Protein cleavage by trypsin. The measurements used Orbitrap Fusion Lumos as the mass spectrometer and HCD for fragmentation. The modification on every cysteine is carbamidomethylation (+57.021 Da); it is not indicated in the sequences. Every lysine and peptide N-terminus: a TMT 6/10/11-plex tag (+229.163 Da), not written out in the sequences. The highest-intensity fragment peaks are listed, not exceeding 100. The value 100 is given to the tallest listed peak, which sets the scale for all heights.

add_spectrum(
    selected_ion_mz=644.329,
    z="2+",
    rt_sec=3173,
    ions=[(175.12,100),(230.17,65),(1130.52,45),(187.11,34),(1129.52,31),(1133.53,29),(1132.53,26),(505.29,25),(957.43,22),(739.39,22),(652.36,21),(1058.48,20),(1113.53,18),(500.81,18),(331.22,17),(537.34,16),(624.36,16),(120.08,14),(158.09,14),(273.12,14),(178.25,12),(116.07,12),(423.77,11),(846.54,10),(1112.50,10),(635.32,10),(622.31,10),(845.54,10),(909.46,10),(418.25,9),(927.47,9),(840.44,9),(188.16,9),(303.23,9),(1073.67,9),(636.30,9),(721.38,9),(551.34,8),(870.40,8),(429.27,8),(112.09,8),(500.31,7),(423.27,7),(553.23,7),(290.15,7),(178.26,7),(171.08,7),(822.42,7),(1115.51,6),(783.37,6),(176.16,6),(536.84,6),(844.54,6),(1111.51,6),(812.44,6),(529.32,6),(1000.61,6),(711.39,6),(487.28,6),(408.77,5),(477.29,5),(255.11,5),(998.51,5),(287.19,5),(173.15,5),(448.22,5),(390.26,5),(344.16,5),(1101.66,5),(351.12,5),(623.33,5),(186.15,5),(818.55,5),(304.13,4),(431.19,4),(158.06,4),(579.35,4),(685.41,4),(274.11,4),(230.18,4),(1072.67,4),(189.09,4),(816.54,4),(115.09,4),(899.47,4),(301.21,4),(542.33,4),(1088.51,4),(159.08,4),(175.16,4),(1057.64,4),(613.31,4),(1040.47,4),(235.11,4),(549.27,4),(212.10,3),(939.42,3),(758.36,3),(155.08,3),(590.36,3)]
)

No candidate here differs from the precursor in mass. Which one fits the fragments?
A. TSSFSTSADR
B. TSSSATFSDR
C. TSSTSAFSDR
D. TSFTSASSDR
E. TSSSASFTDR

A. Series b and y, matched ions: 17 for A, 10 for B, 10 for C, 8 for D and 10 for E.

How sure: 99%
Annotated peaks: 175.12: y1 | 290.15: y2 | 448.22: y4 | 549.27: y5 | 636.30: y6 | 783.37: y7 | 870.40: y8 | 957.43: y9 | 331.22: b1 | 418.25: b2 | 505.29: b3 | 652.36: b4 | 739.39: b5 | 840.44: b6 | 927.47: b7 | 998.51: b8 | 1113.53: b9 | 158.09: y1-NH3 | 273.12: y2-NH3 | 344.16: y3-NH3 | 431.19: y4-NH3 | 939.42: y9-H2O | 487.28: b3-H2O | 721.38: b5-H2O | 822.42: b6-H2O | 909.46: b7-H2O | 303.23: a1 | 390.26: a2 | 477.29: a3 | 624.36: a4 | 711.39: a5 | 812.44: a6 | 899.47: a7 | 635.32: precursor-H2O 2+ | 274.11: int. SAD | 112.09: imm(R-NH3) | 120.08: imm(F) | 230.17: tag ion